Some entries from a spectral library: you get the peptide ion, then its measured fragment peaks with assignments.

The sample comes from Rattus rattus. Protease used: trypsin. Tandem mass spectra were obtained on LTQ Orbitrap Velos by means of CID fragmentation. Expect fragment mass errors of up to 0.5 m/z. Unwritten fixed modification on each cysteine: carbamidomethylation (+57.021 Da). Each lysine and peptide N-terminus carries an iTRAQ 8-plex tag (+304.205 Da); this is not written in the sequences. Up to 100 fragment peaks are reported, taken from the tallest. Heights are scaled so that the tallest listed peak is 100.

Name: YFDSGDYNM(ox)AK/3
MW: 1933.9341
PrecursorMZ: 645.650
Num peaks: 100
198.3 1
200.2 2
201.2 22
202.3 2
203.2 9
204.3 2
205.3 5
213.2 1
214.3 2
217.3 3
218.2 1
219.2 39
220.2 5
221.2 11
223.3 5
224.3 2
245.2 2
262.2 2
278.1 4
279.1 2
286.3 2
304.5 2
305.3 6
322.3 2
335.4 3 y3++
343.3 1
376.2 1
387.2 1
388.4 2
392.3 1
442.6 1
450.3 4
451.4 100 y1+
452.4 12 y1+ iso1
467.5 2
468.3 20 b1+
469.3 5 b1+ iso1
479.2 2
487.4 2
520.5 1
521.4 5
522.4 85 y2+
523.4 13 y2+ iso1
524.3 1
548.3 2
576.8 2
579.3 3
580.4 1
597.2 1
603.4 2
605.5 6
606.5 2
609.5 2
612.3 1
614.6 1
615.4 7 b2+
652.5 1
656.5 1
668.6 2
669.5 15 y3+
670.4 4 y3+ iso1
671.4 2
674.7 2
684.4 2
685.4 2
692.4 4
693.4 2
694.5 2
698.4 4 b9-H2O++
699.2 2
702.6 2
706.5 1
707.6 19 b9++
708.4 5
709.2 1
710.4 1
730.5 9 b3+
731.5 4 b3+ iso1
735.0 2
743.4 3
758.9 3
766.7 2
783.6 6 y4+
799.5 2 b4-H2O+
815.9 2
816.6 1
817.6 2
831.3 2
859.0 2
859.9 2
874.7 2
929.5 1
946.8 2
989.5 12 b6+
990.6 6 b6+ iso1
1017.5 2
1152.5 4 b7+
1153.5 6
1154.7 1
1266.7 2
Estimated probability: 99%